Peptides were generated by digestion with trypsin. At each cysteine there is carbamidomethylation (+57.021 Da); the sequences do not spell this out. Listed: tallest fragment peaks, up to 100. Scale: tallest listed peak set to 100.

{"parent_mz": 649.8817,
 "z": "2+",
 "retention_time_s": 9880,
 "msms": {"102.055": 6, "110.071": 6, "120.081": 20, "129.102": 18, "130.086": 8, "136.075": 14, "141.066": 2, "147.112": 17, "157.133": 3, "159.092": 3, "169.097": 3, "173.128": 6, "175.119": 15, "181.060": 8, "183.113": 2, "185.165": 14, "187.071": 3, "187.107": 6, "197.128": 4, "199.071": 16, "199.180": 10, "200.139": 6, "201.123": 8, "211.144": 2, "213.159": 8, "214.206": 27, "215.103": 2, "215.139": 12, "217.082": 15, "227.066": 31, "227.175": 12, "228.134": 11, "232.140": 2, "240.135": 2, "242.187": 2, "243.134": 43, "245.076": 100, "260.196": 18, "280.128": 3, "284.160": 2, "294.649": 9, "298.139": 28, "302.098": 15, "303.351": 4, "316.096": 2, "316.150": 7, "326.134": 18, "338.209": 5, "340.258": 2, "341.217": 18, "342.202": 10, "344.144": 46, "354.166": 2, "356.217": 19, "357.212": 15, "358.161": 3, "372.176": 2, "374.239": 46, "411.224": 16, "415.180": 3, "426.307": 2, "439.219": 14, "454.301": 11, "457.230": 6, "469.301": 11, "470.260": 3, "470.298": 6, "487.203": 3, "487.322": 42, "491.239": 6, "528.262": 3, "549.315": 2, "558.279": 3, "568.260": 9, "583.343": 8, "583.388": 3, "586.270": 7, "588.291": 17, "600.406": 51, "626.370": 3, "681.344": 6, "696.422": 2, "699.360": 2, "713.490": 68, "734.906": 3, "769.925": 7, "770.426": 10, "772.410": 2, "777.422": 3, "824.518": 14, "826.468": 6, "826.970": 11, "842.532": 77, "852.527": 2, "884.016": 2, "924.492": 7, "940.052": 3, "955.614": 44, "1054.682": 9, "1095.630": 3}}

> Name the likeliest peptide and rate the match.
* EDVLEILLNLK | 0.98

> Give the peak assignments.
147.112 is y1 | 260.196 is y2 | 374.239 is y3 | 487.322 is y4 | 600.406 is y5 | 713.490 is y6 | 842.532 is y7 | 955.614 is y8 | 1054.682 is y9 | 245.076 is b2 | 344.144 is b3 | 457.230 is b4 | 586.270 is b5 | 699.360 is b6 | 129.102 is y1-H2O | 130.086 is y1-NH3 | 242.187 is y2-H2O | 357.212 is y3-NH3 | 470.298 is y4-NH3 | 824.518 is y7-H2O | 227.066 is b2-H2O | 326.134 is b3-H2O | 439.219 is b4-H2O | 568.260 is b5-H2O | 681.344 is b6-H2O | 102.055 is a1 | 217.082 is a2 | 316.150 is a3 | 558.279 is a5 | 185.165 is VL-CO internal | 187.107 is DV-CO internal | 199.180 is IL-CO internal | 200.139 is LN-CO internal | 213.159 is VL internal | 215.103 is DV internal | 215.139 is LE-CO internal | 227.175 is IL internal | 228.134 is LN internal | 243.134 is LE internal | 338.209 is LEI-H2O internal | 340.258 is ILL internal | 341.217 is LLN internal | 342.202 is VLE internal | 356.217 is LEI internal | 454.301 is ILLN internal | 469.301 is LEIL internal